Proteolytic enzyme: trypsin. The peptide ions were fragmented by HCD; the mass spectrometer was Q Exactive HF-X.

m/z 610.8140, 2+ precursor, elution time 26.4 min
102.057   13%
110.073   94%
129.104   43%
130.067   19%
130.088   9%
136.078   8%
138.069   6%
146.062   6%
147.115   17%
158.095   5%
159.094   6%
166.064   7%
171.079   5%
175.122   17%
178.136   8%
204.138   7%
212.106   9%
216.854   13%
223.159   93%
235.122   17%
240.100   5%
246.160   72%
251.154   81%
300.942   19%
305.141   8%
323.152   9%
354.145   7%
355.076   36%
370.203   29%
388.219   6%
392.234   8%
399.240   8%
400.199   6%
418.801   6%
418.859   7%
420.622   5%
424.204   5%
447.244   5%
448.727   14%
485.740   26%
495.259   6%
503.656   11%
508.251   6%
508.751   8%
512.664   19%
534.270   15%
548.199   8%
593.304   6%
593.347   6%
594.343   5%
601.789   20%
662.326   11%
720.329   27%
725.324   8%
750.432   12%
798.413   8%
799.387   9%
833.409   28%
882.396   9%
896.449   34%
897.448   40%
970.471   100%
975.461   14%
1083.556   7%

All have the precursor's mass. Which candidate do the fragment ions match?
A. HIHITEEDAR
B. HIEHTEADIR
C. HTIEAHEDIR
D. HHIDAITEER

The peptide is HIHITEEDAR (A).

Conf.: high
Labelled peaks:
imm E 102.06
imm H 110.07
y1-NH3 158.10
y1 175.12
a2 223.16
y2 246.16
b2 251.15
b3-H2O 370.20
y8++ 485.74
y6 720.33
y7 833.41
y8 970.47
b8 975.46
y9 1083.56